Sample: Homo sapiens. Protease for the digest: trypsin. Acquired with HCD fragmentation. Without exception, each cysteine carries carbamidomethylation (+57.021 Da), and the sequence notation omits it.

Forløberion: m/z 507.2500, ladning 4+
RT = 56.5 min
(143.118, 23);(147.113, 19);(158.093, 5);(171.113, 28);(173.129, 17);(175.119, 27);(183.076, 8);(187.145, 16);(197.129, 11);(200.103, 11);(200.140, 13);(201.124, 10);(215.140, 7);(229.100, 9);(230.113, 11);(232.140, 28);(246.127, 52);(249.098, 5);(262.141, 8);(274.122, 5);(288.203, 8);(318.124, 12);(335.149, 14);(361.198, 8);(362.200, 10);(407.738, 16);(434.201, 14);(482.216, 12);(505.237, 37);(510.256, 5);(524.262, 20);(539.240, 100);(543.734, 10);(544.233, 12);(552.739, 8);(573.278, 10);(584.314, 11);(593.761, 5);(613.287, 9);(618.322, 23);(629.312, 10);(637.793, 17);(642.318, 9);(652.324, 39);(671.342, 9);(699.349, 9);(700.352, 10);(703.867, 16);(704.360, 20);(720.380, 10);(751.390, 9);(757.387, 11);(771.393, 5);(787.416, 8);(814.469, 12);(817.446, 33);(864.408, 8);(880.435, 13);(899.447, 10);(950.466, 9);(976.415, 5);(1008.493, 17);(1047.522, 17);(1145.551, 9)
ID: VAQSIEDHHQEVIGFCR as its M+1 isotope
Chance of being right: 90%
Bond coverage: 9 of 16
Precursor neutral mass: 2024.971 Da (M+1 peak)
Ions assigned:
| m/z | ion |
|---|---|
| 143.118 | a2+ |
| 158.093 | y1-NH3+ |
| 171.113 | b2+ |
| 175.119 | y1+ |
| 318.124 | y2-NH3+ |
| 335.149 | y2+ |
| 482.216 | y3+ |
| 539.240 | y4+ |
| 637.793 | b11++ |
| 652.324 | y5+ |
| 751.390 | y6+ |
| 880.435 | y7+ |
| 1008.493 | y8+ |